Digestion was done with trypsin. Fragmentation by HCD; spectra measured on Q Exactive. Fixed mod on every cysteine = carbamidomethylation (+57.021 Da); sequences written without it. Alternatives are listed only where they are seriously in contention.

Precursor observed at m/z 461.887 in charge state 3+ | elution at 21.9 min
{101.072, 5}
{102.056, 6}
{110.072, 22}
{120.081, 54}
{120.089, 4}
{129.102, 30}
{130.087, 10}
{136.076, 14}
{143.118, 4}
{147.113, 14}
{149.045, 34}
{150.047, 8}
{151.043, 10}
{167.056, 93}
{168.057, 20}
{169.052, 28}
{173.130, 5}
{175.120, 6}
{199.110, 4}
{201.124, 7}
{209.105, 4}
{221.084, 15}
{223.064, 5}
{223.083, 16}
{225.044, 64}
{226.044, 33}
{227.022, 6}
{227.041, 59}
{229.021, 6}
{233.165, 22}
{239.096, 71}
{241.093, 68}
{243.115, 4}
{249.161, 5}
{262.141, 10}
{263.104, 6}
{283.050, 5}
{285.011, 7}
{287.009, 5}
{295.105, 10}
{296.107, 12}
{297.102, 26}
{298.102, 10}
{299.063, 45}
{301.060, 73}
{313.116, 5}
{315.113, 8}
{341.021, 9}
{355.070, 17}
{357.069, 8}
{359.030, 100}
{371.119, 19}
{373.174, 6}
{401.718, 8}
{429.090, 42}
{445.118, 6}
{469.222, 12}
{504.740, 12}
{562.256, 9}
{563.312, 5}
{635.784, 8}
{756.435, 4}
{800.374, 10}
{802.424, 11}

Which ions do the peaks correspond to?
120.081  immonium F
129.102  y1-H2O
233.165  a2
110.072  immonium H
147.113  y1
504.740  y8++
469.222  y7++
130.087  y1-NH3
800.374  y6
262.141  y2
562.256  y9++
635.784  y10++
373.174  y3-NH3
101.072  immonium Q

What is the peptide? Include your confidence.
1. LFDAHCHLQDK, probability 99%

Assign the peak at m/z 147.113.
The ion observed at m/z 147.113 is y1. It represents the last residue (K), charge 1+.

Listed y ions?
y1, y2, y6, y7, y8, y9 and y10.

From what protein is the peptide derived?
T21P5.8 protein (At3g03500, Q9SRQ4, Arabidopsis thaliana), residues 3 to 13; it is shared, with other genes numbering 1.